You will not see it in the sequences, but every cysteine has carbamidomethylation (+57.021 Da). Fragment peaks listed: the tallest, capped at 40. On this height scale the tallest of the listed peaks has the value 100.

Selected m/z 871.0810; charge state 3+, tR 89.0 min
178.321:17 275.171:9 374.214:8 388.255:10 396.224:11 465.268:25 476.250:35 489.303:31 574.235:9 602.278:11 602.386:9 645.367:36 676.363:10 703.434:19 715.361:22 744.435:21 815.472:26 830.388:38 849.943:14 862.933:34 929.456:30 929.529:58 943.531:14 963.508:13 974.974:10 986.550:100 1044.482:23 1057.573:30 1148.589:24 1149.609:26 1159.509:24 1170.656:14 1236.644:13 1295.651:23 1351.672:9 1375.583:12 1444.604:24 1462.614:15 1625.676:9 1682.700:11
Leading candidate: KGTDAELDVDDTDSYGPETITLQK
Probability: 99%
Chemical formula: C110H175N27O46 | Share of listed intensity explained: 60% | Bonds covered: 16 of 23 | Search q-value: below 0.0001 | Residues the ladder does not order: K1-E6, P17-E18, Q23-K24
Matched peaks: [(275.171, "y2"), (388.255, "y3"), (465.268, "y8²⁺"), (489.303, "y4"), (602.278, "b6"), (602.386, "y5"), (703.434, "y6"), (715.361, "b7"), (830.388, "b8"), (929.456, "b9"), (929.529, "y8"), (986.550, "y9"), (1044.482, "b10"), (1149.609, "y10"), (1159.509, "b11"), (1236.644, "y11"), (1351.672, "y12"), (1375.583, "b13"), (1444.604, "b14-H2O"), (1462.614, "b14"), (1625.676, "b15"), (1682.700, "b16")]

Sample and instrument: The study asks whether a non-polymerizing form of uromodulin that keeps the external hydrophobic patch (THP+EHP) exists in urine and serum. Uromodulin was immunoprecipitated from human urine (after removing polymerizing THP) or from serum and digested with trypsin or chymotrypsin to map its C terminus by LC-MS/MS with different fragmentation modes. Proteins were digested with trypsin. Precursor fragmentation: HCD.